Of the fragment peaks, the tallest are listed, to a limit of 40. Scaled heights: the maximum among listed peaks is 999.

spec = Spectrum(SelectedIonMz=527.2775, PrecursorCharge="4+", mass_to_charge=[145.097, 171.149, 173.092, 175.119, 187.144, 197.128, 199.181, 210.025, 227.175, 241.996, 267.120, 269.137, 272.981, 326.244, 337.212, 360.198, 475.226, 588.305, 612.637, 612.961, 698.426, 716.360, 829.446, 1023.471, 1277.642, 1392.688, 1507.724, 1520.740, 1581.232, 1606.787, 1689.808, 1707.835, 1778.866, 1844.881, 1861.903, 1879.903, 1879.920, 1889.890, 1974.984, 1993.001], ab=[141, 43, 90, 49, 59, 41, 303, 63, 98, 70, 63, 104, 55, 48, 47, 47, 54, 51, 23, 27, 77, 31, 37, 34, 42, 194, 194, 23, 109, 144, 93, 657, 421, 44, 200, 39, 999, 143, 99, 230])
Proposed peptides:
- ILTATVDNANILLQIDNAR and a calcium ion in place of two protons (+37.947 Da), position not fixed by the fragments (0.90)
Protein: Keratin, type I cytoskeletal 17 (KRT17, Q04695); Position in protein: 145-163; Taxon: Homo sapiens
Fragment annotation:
145.097 → TA-CO internal
173.092 → TA internal
175.119 → y1
199.181 → a2
227.175 → b2
360.198 → y3
475.226 → y4
588.305 → y5
716.360 → y6
829.446 → y7
1277.642 → b12
1507.724 → y13
1606.787 → y14
1689.808 → y15-H2O
1707.835 → y15
1778.866 → y16
1861.903 → y17-H2O
1879.920 → y17
1974.984 → y18-H2O
1993.001 → y18

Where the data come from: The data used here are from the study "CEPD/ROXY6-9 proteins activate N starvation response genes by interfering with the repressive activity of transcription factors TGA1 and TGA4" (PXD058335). The sample under study is from Arabidopsis thaliana. Experimental condition: strain: Col-0; material: root; treatment: biotin 150 µM, 1 h; extract: streptavidin pull-down of biotinylated proteins. The sample was digested using trypsin. Instrument | Q Exactive HF. The peak lists were processed by MaxQuant, which moves fragments of known charge to their 1+ m/z.